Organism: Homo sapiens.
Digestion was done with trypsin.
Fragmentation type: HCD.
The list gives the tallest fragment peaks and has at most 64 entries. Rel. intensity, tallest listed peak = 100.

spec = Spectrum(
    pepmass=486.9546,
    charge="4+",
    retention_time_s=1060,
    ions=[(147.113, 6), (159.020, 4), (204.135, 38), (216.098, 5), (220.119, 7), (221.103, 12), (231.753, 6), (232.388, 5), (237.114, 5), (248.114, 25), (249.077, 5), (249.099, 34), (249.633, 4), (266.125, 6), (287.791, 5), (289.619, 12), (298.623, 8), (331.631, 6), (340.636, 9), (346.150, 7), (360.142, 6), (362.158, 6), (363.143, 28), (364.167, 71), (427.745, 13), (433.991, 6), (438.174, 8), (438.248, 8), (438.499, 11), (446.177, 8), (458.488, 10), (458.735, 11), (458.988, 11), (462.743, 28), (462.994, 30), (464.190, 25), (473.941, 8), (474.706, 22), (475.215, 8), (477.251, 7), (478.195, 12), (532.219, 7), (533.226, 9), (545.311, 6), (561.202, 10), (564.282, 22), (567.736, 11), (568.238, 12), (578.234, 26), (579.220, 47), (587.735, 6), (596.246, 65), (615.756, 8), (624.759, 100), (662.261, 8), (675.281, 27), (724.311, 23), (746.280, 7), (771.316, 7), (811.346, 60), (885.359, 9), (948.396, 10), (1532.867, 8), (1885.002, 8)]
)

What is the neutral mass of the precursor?
1943.789 Da, i.e. (m/z − 1.00728) × 4.

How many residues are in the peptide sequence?
Number of residues: 18.

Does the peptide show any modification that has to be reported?
Yes, it has carbamidomethylation on C13 and carbamidomethylation on C16.

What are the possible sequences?
QHNTDTGGADHSC(+57.02)SIC(+57.02)GK
Assignment confidence: very strong

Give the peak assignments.
147.113  y1+
204.135  y2+
216.098  internal NT
248.114  b2-H2O+
249.099  b2-NH3+
266.125  b2+
289.619  b5-H2O++
298.623  b5++
340.636  b6-NH3++
362.158  b3-H2O+
363.143  b3-NH3+
364.167  y3+
464.190  b4-NH3+
474.706  y8++
477.251  y4+
532.219  y9++
564.282  y5+
567.736  b11++
568.238  b11++ isotope
578.234  b5-H2O+
579.220  b5-NH3+
587.735  y11-NH3++
596.246  b5+
615.756  y12-H2O++
624.759  y12++
675.281  y13++
724.311  y6+
811.346  b8+
948.396  y8+

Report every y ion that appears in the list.
y1, y2, y3, y4, y5, y6, y8, y9, y12 and y13.